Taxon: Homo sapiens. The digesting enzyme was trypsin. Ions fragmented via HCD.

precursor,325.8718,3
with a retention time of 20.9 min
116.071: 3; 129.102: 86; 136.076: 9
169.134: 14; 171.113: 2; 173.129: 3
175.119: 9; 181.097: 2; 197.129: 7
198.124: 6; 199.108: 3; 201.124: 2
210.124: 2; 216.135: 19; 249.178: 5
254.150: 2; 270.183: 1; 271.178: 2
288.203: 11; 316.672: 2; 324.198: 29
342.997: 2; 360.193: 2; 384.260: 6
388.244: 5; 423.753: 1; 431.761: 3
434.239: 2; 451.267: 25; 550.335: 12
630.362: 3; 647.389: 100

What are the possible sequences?
LSKPVYLR
P(correct): 99%

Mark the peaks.
imm(Y) 136.076 | internal PV-CO 169.134 | a2 173.129 | y1 175.119 | internal PV 197.129 | internal SK-H2O 198.124 | b2 201.124 | internal SK 216.135 | y2-NH3 271.178 | y2 288.203 | y5(2+) 324.198 | internal PVY 360.193 | y6(2+) 388.244 | y7(2+) 431.761 | y3-NH3 434.239 | y3 451.267 | y4 550.335 | y5-NH3 630.362 | y5 647.389

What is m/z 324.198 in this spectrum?
It is y5(2+) at m/z 324.198: the last 5 residues (PVYLR), charge 2+.

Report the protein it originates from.
LYR motif-containing protein 1 (LYRM1, O43325), residues 109 to 116.